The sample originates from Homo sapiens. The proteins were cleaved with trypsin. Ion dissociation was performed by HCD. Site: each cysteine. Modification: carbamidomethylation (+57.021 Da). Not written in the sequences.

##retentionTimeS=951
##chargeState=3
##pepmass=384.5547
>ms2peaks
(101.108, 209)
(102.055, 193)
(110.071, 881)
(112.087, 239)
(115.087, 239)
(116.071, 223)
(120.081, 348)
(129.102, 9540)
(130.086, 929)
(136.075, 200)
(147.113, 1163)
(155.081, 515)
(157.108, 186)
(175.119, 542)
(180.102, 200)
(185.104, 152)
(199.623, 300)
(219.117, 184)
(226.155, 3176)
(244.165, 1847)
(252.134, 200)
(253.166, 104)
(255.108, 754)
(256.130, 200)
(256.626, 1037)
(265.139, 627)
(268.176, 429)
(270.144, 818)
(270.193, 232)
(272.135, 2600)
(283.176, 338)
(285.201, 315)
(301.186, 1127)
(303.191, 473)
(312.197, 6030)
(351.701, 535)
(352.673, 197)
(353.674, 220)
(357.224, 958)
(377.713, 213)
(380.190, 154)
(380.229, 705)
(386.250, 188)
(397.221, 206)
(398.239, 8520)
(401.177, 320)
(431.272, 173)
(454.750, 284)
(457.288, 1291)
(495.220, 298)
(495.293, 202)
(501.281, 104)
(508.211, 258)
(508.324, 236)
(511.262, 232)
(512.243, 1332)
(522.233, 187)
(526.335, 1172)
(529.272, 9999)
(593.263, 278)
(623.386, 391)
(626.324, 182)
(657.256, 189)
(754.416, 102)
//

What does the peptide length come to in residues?
It contains 10 residues.

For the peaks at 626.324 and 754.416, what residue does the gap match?
A residue mass of 128.095, that of lysine (K), matches the observed gap of 128.092.

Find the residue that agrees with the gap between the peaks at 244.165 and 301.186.
The two peaks differ by 57.021; this matches glycine (G), residue mass 57.021.

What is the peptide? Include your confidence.
KREDPKPGPK, probability 0.99

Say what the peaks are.
101.11 [a1+] | 102.06 [imm. E] | 112.09 [imm. R-NH3] | 129.10 [y1-H2O+] | 130.09 [y1-NH3+] | 147.11 [y1+] | 155.08 [int PG] | 199.62 [y4++] | 226.16 [y2-H2O+] | 244.17 [y2+] | 252.13 [int PGP] | 256.63 [b4-NH3++] | 265.14 [b4++] | 268.18 [b2-NH3+] | 283.18 [y3-H2O+] | 285.20 [b2+] | 301.19 [y3+] | 312.20 [y6++] | 377.71 [b6++] | 380.23 [y4-H2O+] | 386.25 [a3+] | 397.22 [b3-NH3+] | 398.24 [y4+] | 401.18 [int RED] | 454.75 [b8++] | 511.26 [b4-H2O+] | 512.24 [b4-NH3+] | 526.34 [y5+] | 529.27 [b4+] | 623.39 [y6+] | 626.32 [b5+] | 754.42 [b6+]

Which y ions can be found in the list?
y1, y2, y3, y4, y5 and y6.

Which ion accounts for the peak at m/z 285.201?
m/z 285.201 = b2+; the first 2 residues (KR), charge 1+.

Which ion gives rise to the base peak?
The peak at m/z 529.272 belongs to b4+, i.e. the first 4 residues (KRED), charge 1+.

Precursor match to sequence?
Theory gives m/z 384.5559; the error is then -3.1 ppm.